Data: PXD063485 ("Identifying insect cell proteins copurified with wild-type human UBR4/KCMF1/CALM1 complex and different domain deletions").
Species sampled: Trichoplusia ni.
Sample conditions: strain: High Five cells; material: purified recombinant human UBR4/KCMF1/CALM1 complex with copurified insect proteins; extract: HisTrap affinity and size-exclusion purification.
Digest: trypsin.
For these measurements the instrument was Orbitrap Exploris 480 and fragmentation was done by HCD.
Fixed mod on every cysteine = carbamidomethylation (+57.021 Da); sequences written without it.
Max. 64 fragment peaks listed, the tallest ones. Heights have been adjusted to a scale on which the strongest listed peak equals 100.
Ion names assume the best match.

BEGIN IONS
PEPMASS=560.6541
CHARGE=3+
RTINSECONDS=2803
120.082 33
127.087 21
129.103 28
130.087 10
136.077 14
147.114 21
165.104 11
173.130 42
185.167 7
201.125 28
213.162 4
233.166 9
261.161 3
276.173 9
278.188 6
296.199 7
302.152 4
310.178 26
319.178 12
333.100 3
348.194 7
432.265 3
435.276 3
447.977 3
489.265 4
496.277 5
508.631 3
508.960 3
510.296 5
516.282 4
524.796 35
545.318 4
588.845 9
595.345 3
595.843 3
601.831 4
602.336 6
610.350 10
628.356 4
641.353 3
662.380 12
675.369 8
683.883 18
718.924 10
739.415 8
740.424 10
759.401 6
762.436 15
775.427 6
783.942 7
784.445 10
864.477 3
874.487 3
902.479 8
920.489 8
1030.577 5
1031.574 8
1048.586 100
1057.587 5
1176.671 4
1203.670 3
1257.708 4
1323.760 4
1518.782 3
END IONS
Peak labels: none made
Possible sequences: unassigned